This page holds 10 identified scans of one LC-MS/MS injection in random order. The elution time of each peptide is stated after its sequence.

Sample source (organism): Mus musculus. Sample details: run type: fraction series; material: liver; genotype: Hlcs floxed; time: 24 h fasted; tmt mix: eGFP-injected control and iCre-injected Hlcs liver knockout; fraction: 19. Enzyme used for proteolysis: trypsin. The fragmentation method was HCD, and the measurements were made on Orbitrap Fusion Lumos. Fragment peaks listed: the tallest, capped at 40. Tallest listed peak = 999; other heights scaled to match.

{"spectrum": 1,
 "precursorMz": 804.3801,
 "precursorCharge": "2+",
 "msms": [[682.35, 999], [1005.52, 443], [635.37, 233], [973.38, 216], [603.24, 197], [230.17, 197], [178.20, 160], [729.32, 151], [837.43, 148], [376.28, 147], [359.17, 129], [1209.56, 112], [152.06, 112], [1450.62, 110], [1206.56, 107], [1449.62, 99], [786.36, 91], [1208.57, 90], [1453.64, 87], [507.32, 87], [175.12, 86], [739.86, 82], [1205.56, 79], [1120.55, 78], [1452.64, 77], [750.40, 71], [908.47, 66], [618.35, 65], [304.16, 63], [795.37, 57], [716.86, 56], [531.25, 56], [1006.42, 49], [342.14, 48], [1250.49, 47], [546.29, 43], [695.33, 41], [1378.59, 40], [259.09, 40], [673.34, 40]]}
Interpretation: (ac)-SDSRDPASDQMK(tmt)
Reliability: secure, 99%
Matched peaks: intact tag at 230.17 | int DSR at 359.17 | y1 at 376.28 | y2 at 507.32 | b5 at 603.24 | y3-NH3 at 618.35 | y3 at 635.37 | y10-H2O 2+ at 673.34 | y10 2+ at 682.35 | y11 2+ at 739.86 | y4 at 750.40 | precursor-H2O 2+ at 795.37 | y5 at 837.43 | y6 at 908.47 | b9 at 973.38 | y7 at 1005.52 | y8 at 1120.55
Recorded at 29.8 min

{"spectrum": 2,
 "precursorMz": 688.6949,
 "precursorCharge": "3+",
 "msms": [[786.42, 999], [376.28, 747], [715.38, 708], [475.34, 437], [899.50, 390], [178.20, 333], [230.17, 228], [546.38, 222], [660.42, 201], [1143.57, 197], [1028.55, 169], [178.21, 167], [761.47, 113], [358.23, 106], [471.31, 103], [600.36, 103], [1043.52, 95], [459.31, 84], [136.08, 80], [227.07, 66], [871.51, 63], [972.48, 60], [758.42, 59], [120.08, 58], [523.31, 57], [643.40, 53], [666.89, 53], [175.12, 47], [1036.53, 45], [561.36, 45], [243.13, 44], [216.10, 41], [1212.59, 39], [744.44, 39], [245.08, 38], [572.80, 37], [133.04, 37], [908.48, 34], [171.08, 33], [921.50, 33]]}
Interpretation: (tmt)-QLEDAIEDC(cam)TNAVK(tmt)
Reliability: secure, 99%
Matched peaks: immonium C(cam) at 133.04 | int TN at 216.10 | int ED-H2O at 227.07 | intact tag at 230.17 | int LE at 243.13 | int ED at 245.08 | b1 at 358.23 | y1 at 376.28 | b2 at 471.31 | y2 at 475.34 | y3 at 546.38 | b3 at 600.36 | y4-NH3 at 643.40 | y4 at 660.42 | b4 at 715.38 | y5-NH3 at 744.44 | a5 at 758.42 | y5 at 761.47 | b5 at 786.42 | a6 at 871.51 | b6 at 899.50 | y6 at 921.50 | b7 at 1028.55 | y7 at 1036.53 | b8 at 1143.57
Recorded at 60.4 min

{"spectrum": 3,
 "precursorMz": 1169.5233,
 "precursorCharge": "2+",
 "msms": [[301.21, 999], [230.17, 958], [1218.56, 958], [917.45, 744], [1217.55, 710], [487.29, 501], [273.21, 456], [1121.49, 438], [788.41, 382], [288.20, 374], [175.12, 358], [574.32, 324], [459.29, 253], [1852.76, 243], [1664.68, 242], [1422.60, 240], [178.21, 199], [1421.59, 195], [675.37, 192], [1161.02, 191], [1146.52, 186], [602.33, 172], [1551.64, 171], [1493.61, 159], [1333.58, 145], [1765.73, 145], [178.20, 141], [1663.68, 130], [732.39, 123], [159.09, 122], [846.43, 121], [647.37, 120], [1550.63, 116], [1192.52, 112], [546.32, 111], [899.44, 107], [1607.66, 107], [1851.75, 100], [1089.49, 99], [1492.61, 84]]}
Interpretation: (tmt)-AWSTGNC(cam)DAGGDEWGQEIR
Reliability: secure, 99%
Matched peaks: immonium W at 159.09 | y1 at 175.12 | intact tag at 230.17 | a1 at 273.21 | y2 at 288.20 | b1 at 301.21 | a2 at 459.29 | b2 at 487.29 | a3 at 546.32 | b3 at 574.32 | y5 at 602.33 | a4 at 647.37 | b4 at 675.37 | b5 at 732.39 | y6 at 788.41 | b6 at 846.43 | y7-H2O at 899.44 | y7 at 917.45 | y9 at 1089.49 | b8 at 1121.49 | y10 at 1146.52 | b9 at 1192.52 | y11 at 1217.55 | y11 isotope at 1218.56 | b12 at 1421.59 | b12 isotope at 1422.60 | y13 at 1492.61 | b13 at 1550.63 | b13 isotope at 1551.64 | y15 at 1663.68 | y15 isotope at 1664.68 | y17 at 1851.75
Recorded at 58.8 min

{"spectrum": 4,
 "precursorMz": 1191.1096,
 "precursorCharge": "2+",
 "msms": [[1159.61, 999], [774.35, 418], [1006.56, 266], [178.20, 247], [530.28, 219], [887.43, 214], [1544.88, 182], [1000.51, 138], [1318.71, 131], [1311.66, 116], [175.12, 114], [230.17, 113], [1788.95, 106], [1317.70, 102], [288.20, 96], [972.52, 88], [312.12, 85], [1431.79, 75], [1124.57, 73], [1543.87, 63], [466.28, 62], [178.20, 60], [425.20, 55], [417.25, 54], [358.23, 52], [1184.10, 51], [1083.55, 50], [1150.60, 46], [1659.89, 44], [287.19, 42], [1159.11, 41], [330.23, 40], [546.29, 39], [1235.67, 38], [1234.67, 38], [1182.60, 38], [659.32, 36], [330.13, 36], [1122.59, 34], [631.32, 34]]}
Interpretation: (tmt)-GAGDEDLIM(ox)LDIYAIEELR
Reliability: secure, 99%
Matched peaks: y1 at 175.12 | intact tag at 230.17 | b1 at 287.19 | y2 at 288.20 | a2 at 330.23 | b2 at 358.23 | y3 at 417.25 | b4 at 530.28 | y4 at 546.29 | a5 at 631.32 | b5 at 659.32 | b6 at 774.35 | b7 at 887.43 | a8 at 972.52 | b8 at 1000.51 | y8 at 1006.56 | b9-CH4SO at 1083.55 | precursor-CH4SO 2+ at 1159.11 | precursor-NH3 2+ at 1182.60 | y10 at 1234.67 | y10 isotope at 1235.67 | b11-CH4SO at 1311.66 | y11-CH4SO at 1317.70 | y11-CH4SO isotope at 1318.71 | y13-CH4SO at 1543.87
Recorded at 80.5 min

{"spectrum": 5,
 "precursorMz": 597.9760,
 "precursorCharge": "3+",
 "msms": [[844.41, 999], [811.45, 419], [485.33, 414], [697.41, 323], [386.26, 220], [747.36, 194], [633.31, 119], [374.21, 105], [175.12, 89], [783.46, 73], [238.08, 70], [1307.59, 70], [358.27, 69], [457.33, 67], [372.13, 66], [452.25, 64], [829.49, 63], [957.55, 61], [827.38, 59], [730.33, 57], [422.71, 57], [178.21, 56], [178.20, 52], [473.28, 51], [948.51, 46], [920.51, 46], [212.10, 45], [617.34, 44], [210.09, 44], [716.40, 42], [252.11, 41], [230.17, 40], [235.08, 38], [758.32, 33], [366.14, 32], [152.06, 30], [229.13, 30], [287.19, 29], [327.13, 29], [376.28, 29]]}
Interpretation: (tmt)-GVVPDNHPNC(cam)VGAAR
Reliability: secure, 99%
Matched peaks: y1 at 175.12 | int PN at 212.10 | y2-NH3 at 229.13 | intact tag at 230.17 | int NH at 252.11 | b1 at 287.19 | int PDN at 327.13 | a2 at 358.27 | int PNC(cam) at 372.13 | y4 at 374.21 | b2 at 386.26 | y8 2+ at 422.71 | a3 at 457.33 | y5 at 473.28 | b3 at 485.33 | y6 at 633.31 | b5 at 697.41 | y7-NH3 at 730.33 | y7 at 747.36 | a6 at 783.46 | b6 at 811.45 | y8-NH3 at 827.38 | y8 at 844.41 | a7 at 920.51 | b7 at 948.51 | y12 at 1307.59
Recorded at 29.2 min

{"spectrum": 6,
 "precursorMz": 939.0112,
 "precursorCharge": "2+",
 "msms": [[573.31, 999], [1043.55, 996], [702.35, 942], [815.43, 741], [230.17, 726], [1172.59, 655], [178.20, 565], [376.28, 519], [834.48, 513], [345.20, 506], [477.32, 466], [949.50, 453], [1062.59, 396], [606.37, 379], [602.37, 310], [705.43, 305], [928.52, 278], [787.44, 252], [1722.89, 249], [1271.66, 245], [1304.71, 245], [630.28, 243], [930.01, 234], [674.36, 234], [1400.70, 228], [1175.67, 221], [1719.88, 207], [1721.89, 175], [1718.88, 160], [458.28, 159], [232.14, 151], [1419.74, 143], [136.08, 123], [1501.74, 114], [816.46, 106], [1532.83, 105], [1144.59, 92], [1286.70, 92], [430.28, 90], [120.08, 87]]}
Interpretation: (tmt)-DLDELLDEVETK(tmt)
Reliability: secure, 99%
Matched peaks: intact tag at 230.17 | b1 at 345.20 | y1 at 376.28 | a2 at 430.28 | b2 at 458.28 | y2 at 477.32 | b3 at 573.31 | y3 at 606.37 | a4 at 674.36 | b4 at 702.35 | y4 at 705.43 | a5 at 787.44 | b5 at 815.43 | y5-H2O at 816.46 | y5 at 834.48 | b6 at 928.52 | precursor-H2O 2+ at 930.01 | y6 at 949.50 | b7 at 1043.55 | y7 at 1062.59 | a8 at 1144.59 | b8 at 1172.59 | y8 at 1175.67 | b9 at 1271.66 | y9-H2O at 1286.70 | y9 at 1304.71 | b10 at 1400.70 | y10 at 1419.74 | b11 at 1501.74 | y11 at 1532.83
Recorded at 73.8 min

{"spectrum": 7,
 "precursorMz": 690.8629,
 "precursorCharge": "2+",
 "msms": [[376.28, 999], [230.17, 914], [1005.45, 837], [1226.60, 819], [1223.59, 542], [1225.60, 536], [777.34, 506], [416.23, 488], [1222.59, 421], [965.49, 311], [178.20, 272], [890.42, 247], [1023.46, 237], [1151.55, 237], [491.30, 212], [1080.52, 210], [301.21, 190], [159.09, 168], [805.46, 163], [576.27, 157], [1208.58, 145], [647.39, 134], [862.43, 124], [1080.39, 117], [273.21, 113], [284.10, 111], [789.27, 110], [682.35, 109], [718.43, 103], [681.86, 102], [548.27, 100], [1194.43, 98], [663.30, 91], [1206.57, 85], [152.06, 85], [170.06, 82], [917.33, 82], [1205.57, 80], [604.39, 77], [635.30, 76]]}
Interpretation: (tmt)-ADC(cam)SNIDK(tmt)
Reliability: secure, 99%
Matched peaks: intact tag at 230.17 | a1 at 273.21 | b1 at 301.21 | y1 at 376.28 | b2 at 416.23 | y2 at 491.30 | a3 at 548.27 | b3 at 576.27 | y3 at 604.39 | a4 at 635.30 | b4 at 663.30 | precursor-H2O 2+ at 681.86 | precursor-NH3 2+ at 682.35 | y4 at 718.43 | b5 at 777.34 | y5 at 805.46 | a6 at 862.43 | b6 at 890.42 | y6 at 965.49 | b7 at 1005.45 | y7 at 1080.52
Recorded at 30.9 min

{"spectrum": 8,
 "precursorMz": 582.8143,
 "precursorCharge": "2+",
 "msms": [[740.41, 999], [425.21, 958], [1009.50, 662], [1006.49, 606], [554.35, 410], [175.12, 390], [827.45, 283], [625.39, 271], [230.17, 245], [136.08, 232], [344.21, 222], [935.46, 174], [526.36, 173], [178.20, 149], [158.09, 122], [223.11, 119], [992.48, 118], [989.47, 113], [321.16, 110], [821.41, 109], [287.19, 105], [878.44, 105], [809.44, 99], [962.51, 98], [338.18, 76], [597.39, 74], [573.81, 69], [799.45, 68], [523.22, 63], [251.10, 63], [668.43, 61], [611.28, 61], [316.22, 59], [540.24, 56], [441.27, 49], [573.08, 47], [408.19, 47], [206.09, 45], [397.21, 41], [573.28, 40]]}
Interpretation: (tmt)-GGPLADSYR
Reliability: secure, 99%
Matched peaks: immonium Y at 136.08 | y1-NH3 at 158.09 | y1 at 175.12 | int SY-CO at 223.11 | intact tag at 230.17 | int SY at 251.10 | b1 at 287.19 | a2 at 316.22 | y2-NH3 at 321.16 | y2 at 338.18 | b2 at 344.21 | int PLAD at 397.21 | y3-NH3 at 408.19 | y3 at 425.21 | b3 at 441.27 | y4-NH3 at 523.22 | a4 at 526.36 | y4 at 540.24 | b4 at 554.35 | precursor-H2O 2+ at 573.81 | a5 at 597.39 | y5 at 611.28 | b5 at 625.39 | b6 at 740.41 | a7 at 799.45 | b7-H2O at 809.44 | y7 at 821.41 | b7 at 827.45 | y8 at 878.44
Recorded at 36.9 min

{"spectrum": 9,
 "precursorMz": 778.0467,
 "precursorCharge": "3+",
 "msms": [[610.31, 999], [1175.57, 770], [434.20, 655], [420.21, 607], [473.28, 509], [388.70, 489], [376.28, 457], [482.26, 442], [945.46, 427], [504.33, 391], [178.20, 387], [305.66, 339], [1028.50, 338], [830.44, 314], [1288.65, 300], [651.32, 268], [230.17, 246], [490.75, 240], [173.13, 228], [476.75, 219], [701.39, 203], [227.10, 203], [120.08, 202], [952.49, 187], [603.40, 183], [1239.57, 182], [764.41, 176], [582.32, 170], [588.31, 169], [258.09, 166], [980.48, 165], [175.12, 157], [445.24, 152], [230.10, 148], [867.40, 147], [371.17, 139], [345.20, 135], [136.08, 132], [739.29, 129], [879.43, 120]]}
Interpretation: (tmt)-DHQPC(cam)IIFM(ox)DEIDAIGGR
Reliability: secure, 99%
Matched peaks: immonium F at 120.08 | y1 at 175.12 | int PC(cam)-CO at 230.10 | intact tag at 230.17 | int PC(cam) at 258.09 | b3 2+ at 305.66 | b1 at 345.20 | int PC(cam)I at 371.17 | b5 2+ at 434.20 | y5 at 473.28 | b2 at 482.26 | b6 2+ at 490.75 | a3 at 582.32 | y6 at 588.31 | b3 at 610.31 | y7 at 701.39 | y8 at 830.44 | b5 at 867.40 | y9 at 945.46 | a6 at 952.49 | b6 at 980.48 | y10-CH4SO at 1028.50 | y11-CH4SO at 1175.57 | y11 at 1239.57 | y12-CH4SO at 1288.65
Recorded at 65.9 min

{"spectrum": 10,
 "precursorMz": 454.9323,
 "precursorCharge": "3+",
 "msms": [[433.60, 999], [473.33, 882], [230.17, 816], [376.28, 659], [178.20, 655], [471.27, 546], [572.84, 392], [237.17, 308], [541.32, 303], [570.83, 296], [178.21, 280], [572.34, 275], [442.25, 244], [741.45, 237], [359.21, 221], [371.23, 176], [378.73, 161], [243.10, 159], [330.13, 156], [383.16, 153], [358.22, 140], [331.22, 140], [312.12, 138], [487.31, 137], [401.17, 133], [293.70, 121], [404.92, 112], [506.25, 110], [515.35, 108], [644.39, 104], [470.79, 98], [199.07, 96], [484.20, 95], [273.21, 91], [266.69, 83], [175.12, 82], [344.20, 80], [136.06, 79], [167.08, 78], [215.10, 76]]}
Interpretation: (tmt)-EM(ox)VPERK(tmt)
Reliability: secure, 99%
Matched peaks: intact tag at 230.17 | y2 2+ at 266.69 | b1 at 359.21 | y4-NH3 2+ at 371.23 | y1 at 376.28 | precursor-CH4SO 3+ at 433.60 | b2-CH4SO at 442.25 | b2 at 506.25 | y2-NH3 at 515.35 | b3-CH4SO at 541.32 | y3-NH3 at 644.39 | y4-NH3 at 741.45
Recorded at 23.6 min